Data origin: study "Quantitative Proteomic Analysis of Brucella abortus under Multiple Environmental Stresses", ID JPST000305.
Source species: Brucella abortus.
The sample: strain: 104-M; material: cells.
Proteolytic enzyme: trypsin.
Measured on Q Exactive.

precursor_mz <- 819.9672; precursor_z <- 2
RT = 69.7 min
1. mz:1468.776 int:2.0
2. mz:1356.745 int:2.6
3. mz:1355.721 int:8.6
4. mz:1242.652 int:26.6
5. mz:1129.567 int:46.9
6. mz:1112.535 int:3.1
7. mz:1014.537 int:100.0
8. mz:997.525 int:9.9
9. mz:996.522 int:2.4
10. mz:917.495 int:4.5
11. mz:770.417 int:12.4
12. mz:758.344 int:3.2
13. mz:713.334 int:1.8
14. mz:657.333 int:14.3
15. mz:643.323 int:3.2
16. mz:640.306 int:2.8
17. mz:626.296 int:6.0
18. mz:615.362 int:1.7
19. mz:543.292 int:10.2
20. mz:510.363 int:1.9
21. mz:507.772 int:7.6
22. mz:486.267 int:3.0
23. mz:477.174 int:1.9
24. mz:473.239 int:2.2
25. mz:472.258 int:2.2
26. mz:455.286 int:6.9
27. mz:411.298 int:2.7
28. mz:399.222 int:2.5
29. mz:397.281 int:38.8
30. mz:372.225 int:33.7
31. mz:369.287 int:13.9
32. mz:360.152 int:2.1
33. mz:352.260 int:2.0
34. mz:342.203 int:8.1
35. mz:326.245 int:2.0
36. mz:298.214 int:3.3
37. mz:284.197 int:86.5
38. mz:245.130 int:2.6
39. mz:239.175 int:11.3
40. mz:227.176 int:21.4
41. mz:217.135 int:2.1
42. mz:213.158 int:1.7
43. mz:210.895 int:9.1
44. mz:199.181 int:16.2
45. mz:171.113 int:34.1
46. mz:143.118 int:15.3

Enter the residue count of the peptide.
Residue count: 16.

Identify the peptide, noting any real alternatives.
AVILIDPFLNGNPGAK (near certain, 99%)

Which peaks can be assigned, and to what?
372.23: y4
486.27: y5
543.29: y6
657.33: y7
770.42: y8
1014.54: y10
507.77: y10++
1129.57: y11
1242.65: y12
171.11: b2
284.20: b3
397.28: b4
510.36: b5
640.31: y7-NH3
1112.54: y11-NH3
143.12: a2
369.29: a4
199.18: internal-IL-CO
213.16: internal-VI
217.14: internal-PF-CO
227.18: internal-IL
245.13: internal-PF
326.25: internal-VIL
342.20: internal-LID
455.29: internal-ILID
472.26: internal-PFLN
473.24: internal-IDPF
643.32: internal-PFLNGN

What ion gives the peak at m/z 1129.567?
Assignment for m/z 1129.567: y11, i.e. the last 11 residues (DPFLNGNPGAK), charge 1+.

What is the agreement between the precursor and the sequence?
That is an error of +3.5 ppm, since the calculated m/z is 819.9643.

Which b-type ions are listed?
b2, b3, b4 and b5.

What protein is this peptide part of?
UPF0173 metal-dependent hydrolase BruAb2_0628 (BruAb2_0628, Q577Z5), residues 18 to 33.